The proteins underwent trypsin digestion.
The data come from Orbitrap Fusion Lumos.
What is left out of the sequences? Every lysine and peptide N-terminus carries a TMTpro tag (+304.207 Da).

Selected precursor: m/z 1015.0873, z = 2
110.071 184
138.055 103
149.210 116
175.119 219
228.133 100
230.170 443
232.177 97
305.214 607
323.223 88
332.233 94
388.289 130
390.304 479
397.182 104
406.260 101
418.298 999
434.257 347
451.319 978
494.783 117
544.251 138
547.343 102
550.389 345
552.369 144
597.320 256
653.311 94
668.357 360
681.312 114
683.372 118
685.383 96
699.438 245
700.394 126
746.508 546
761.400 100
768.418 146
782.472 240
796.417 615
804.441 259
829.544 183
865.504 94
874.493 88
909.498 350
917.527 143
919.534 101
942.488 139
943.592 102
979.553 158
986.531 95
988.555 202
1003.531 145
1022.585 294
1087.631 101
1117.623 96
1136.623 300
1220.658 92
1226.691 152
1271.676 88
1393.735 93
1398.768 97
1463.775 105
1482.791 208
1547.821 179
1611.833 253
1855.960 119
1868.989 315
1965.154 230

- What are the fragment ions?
  451.32 -> y1 | 550.39 -> y2 | 746.51 -> y4 | 434.26 -> b1 | 597.32 -> b2 | 668.36 -> b3 | 796.42 -> b4 | 909.50 -> b5 | 1022.59 -> b6 | 1136.62 -> b7 | 829.54 -> y5-64 | 943.59 -> y6-64 | 406.26 -> a1 | 768.42 -> a4 | 305.21 -> tag ion

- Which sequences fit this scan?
  EYAQLLNM[+15.9949]PVVK - almost certain

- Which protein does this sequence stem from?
  HAUS augmin-like complex subunit 3 (Haus3, Q8QZX2), residues 342 to 353.